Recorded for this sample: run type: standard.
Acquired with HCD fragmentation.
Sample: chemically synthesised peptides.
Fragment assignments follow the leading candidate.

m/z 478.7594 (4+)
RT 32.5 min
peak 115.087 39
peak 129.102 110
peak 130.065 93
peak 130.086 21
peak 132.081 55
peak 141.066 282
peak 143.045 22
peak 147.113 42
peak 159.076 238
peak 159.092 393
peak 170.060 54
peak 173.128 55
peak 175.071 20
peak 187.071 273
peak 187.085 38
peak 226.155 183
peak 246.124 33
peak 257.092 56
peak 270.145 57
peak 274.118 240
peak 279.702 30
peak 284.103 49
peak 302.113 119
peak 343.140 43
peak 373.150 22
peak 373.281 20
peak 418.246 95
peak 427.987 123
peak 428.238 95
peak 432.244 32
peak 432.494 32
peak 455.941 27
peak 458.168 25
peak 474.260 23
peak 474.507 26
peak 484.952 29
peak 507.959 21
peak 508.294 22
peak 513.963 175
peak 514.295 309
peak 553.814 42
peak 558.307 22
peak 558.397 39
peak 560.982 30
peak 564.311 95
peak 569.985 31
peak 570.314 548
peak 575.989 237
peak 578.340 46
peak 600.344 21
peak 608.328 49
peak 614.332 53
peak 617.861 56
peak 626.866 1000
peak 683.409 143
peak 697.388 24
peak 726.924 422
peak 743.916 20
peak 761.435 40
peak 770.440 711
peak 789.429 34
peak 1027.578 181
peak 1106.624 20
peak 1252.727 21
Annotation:
m/z 147.113: y1
m/z 373.281: y3
m/z 558.397: y5
m/z 279.702: y5²⁺
m/z 1027.578: y9
m/z 514.295: y9²⁺
m/z 578.340: y10²⁺
m/z 1252.727: y11
m/z 626.866: y11²⁺
m/z 418.246: y11³⁺
m/z 683.409: y12²⁺
m/z 455.941: y12³⁺
m/z 726.924: y13²⁺
m/z 484.952: y13³⁺
m/z 770.440: y14²⁺
m/z 513.963: y14³⁺
m/z 575.989: y15³⁺
m/z 432.244: y15⁴⁺
m/z 614.332: y16³⁺
m/z 187.071: b2
m/z 373.150: b3
m/z 129.102: y1-H2O
m/z 130.086: y1-NH3
m/z 617.861: y11-H2O²⁺
m/z 761.435: y14-H2O²⁺
m/z 159.076: a2
m/z 474.260: precursor-H2O⁴⁺
m/z 474.507: precursor-NH3⁴⁺
m/z 175.071: internal SS
m/z 226.155: internal PK
m/z 246.124: internal WS-CO
m/z 274.118: internal WS
m/z 302.113: internal DW
m/z 159.092: immonium W
m/z 432.494: y15⁴⁺ M+1
Suggested sequence: ADWSSIPKPENEGKLIK
Posterior probability: 99%
Modifications: none
Monoisotopic mass: 1911.0102 Da
Bonds covered: 11 of 16
Measured neutral mass: 1911.008 Da
Stretches of unproven order: P9-E12, G13-K14